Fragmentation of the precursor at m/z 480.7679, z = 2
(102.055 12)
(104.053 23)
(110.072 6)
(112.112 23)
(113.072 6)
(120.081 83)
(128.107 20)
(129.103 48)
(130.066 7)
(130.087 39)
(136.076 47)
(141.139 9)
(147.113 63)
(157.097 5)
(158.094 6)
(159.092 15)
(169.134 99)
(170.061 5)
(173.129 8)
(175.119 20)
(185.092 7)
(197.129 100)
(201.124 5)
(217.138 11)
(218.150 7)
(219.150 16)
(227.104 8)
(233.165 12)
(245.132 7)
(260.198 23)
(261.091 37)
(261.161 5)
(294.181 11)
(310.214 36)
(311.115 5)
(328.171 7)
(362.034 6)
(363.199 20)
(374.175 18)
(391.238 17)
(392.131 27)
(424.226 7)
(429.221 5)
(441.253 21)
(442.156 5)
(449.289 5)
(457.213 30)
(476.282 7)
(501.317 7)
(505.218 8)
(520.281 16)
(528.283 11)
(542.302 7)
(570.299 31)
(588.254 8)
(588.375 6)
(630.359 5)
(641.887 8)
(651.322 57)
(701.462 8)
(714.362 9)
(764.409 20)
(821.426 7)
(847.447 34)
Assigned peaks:
* 147.113 = y1+
* 260.198 = y2+
* 391.238 = y3+
* 520.281 = y4+
* 651.322 = y5+
* 764.409 = y6+
* 821.426 = y7+
* 197.129 = b2+
* 310.214 = b3+
* 441.253 = b4+
* 570.299 = b5+
* 129.103 = y1-H2O+
* 130.087 = y1-NH3+
* 112.112 = a1+
* 169.134 = a2+
* 542.302 = a5+
* 217.138 = LM-CO internal
* 245.132 = LM internal
* 261.091 = ME internal
* 374.175 = LME internal
* 392.131 = MEM internal
* 505.218 = LMEM internal
* 102.055 = imm. E
* 104.053 = imm. M
Proposed peptides:
- [+26.0157]-LGLMEMIK: 90%
Error: +3.0 ppm
Backbone bonds with an ion: 7 of 7
Precursor neutral mass: 959.521 Da
Order not shown by the fragments: none

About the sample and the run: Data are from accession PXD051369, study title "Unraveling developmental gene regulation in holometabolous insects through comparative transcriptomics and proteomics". In terms of species, the sample is from Bombyx mori. Sample details: material: whole animal; time: pupa, day 3 post-pupation; stage: pupa. enzyme=trypsin. The instrument in this experiment was Orbitrap Exploris 480; ions were fragmented by HCD.